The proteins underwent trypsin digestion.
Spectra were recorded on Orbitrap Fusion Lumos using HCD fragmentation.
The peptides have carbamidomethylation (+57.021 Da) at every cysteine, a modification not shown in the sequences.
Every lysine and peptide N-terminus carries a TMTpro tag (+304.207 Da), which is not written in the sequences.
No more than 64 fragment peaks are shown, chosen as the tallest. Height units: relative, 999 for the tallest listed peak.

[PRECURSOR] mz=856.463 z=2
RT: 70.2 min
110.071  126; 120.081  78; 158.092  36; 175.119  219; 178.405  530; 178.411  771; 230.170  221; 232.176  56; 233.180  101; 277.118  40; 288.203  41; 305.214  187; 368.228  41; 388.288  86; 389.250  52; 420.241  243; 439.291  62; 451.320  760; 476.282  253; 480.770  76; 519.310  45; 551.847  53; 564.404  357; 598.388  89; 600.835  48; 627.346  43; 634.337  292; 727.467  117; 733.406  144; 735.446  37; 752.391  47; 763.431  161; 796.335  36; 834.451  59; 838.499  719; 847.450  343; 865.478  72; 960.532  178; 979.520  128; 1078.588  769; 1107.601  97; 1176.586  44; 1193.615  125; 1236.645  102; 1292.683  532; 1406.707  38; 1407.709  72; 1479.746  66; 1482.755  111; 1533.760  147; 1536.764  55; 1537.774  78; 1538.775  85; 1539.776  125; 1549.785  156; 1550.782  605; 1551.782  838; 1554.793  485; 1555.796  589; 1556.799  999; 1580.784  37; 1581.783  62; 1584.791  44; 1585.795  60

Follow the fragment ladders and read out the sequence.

The precursor at m/z 856.463 with charge 2+ has a neutral mass of 1710.911 Da.

y ladder, starting at 19.018 for water plus a proton, read from the C-terminus:
y1 175.119: +156.101 = R
y2 288.203: +113.084 = L/I
y3 389.250: +101.047 = T
y4 476.282: +87.032 = S
y6 752.391: +276.109 = possibly E + F (order not shown)
y7 865.478: +113.087 = L/I
y8 979.520: +114.042 = N
y9 1078.588: +99.068 = V
y10 1193.615: +115.027 = D
y11 1292.683: +99.068 = V
MH+ exceeds the last y ion by 419.24, corresponding to D with the terminal +304.21

b series, read from the N-terminus, beginning at a proton (1.007):
b1 420.241: +419.234 = D with the terminal +304.21
b2 519.310: +99.069 = V
b3 634.337: +115.027 = D
b4 733.406: +99.069 = V
b5 847.450: +114.044 = N
b6 960.532: +113.082 = L/I
b7 1107.601: +147.069 = F
b8 1236.645: +129.044 = E

The matching sequence is DVDVNLFESTIR, which has a calculated mass of 1710.911 Da. Caveat: nothing in these steps tells L from I.

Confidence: 0.99
Peak annotations: 120.08 -> imm(F), 158.09 -> y1-NH3, 175.12 -> y1, 288.20 -> y2, 305.21 -> cleaved tag, 389.25 -> y3, 420.24 -> b1, 476.28 -> y4, 519.31 -> b2, 634.34 -> b3, 733.41 -> b4, 752.39 -> y6, 847.45 -> b5, 865.48 -> y7, 960.53 -> b6, 979.52 -> y8, 1078.59 -> y9, 1107.60 -> b7, 1176.59 -> y10-NH3, 1193.62 -> y10, 1236.65 -> b8, 1292.68 -> y11, 1406.71 -> b10-H2O